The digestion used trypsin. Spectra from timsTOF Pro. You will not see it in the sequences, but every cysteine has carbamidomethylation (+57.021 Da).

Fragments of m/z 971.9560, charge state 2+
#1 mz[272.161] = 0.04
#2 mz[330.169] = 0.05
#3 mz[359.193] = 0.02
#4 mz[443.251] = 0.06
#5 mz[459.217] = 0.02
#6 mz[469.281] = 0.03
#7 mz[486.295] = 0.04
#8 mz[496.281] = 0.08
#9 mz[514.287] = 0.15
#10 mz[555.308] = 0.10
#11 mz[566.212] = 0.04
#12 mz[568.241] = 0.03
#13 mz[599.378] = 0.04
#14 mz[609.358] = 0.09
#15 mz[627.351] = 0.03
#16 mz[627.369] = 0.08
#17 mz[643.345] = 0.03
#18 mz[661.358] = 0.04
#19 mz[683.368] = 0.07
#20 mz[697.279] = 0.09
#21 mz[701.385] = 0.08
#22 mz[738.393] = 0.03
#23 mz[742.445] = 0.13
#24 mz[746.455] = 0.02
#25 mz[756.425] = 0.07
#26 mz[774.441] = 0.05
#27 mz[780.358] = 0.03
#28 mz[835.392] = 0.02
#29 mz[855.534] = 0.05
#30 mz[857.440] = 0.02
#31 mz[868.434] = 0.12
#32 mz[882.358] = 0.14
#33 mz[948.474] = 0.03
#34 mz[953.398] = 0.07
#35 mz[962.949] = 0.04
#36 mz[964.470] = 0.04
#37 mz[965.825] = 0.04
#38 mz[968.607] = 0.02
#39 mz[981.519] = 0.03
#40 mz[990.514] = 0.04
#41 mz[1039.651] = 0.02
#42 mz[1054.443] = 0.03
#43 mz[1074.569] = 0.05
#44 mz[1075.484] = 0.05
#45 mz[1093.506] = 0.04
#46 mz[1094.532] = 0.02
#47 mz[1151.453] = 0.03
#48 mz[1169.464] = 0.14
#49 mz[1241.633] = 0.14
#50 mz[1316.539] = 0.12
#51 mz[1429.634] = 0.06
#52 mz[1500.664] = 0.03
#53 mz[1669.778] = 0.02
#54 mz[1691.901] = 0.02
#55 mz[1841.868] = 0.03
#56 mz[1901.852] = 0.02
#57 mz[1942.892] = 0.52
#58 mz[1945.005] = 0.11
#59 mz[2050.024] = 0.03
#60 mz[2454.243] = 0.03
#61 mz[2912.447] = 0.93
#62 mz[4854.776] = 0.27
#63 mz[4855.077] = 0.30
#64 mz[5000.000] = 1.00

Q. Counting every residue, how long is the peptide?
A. 17 amino acid residues.

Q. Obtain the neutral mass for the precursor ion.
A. The value is 1941.897 Da, the product of (m/z − 1.00728) and 2.

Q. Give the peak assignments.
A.
- 330.169: b3+
- 443.251: b4+
- 496.281: b5-H2O+
- 514.287: b5+
- 568.241: y4+
- 599.378: a6+
- 609.358: b6-H2O+
- 627.369: b6+
- 697.279: y5+
- 756.425: b7-H2O+
- 774.441: b7+
- 882.358: y7+
- 953.398: y8+
- 962.949: p-H2O++
- 990.514: b9+
- 1054.443: y9+
- 1151.453: y10-H2O+
- 1169.464: y10+
- 1316.539: y11+
- 1429.634: y12+
- 1500.664: y13+
- 1841.868: y16+
- 1942.892: p+

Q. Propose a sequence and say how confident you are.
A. TIDLALFDTAGQEDYDR
Confidence: 99%
Looks chimeric with: SALITSQPYLPTDPWPR (2+), giving b3+ 272.161, b5+ 486.295, y4+ 555.308, b7+ 701.385, y7+ 868.434, y8+ 981.519, y10+ 1241.633